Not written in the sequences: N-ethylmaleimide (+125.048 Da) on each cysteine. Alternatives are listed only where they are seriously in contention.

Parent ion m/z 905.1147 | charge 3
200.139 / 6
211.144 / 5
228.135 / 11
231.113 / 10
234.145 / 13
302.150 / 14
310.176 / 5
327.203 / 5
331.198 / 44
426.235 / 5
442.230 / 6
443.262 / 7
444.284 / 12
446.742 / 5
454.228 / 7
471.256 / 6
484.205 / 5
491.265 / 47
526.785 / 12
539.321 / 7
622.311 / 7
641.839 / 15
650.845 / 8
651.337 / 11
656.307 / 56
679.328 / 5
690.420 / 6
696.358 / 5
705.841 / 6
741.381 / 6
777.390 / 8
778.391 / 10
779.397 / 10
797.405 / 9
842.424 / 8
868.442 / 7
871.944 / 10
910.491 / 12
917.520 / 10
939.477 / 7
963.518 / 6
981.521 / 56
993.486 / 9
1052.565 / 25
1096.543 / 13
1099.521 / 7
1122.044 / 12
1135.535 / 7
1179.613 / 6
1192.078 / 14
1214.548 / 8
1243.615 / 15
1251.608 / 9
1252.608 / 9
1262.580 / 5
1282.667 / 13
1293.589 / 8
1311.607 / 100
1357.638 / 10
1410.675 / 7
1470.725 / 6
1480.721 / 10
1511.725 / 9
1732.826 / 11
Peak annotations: y2 = 234.145, y3 = 331.198, a5 = 443.262, y4 = 444.284, b5-NH3 = 454.228, b5 = 471.256, y9 2+ = 491.265, y11 2+ = 622.311, b13 2+ = 679.328, y9-CH4SO = 917.520, y9-H2O = 963.518, y9 = 981.521, y10 = 1096.543, y20 2+ = 1122.044, b21 2+ = 1135.535, y11-CH4SO = 1179.613, b22 2+ = 1192.078, y11 = 1243.615, b13 = 1357.638, b14 = 1470.725, b16 = 1732.826
Best hit: VGSNIDSGKLSCAIFDPM[Oxidation]GHVLPSK 90%
Precursor mass error: -1.1 ppm
Share of listed intensity explained: 38%
Bond coverage: 8 of 24
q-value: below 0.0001
Protein's organism: Drosophila melanogaster
Order not fixed by the main ion series: V1-I5, D6-A13, P17-V21, S24-K25

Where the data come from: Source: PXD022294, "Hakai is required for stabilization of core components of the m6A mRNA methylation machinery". Sample origin: Drosophila melanogaster. Sample details: strain: S2R+; material: cells; genotype: control knockdown (lacZ dsRNA). Digested with trypsin. The measurements used Q Exactive Plus as the mass spectrometer and HCD for fragmentation.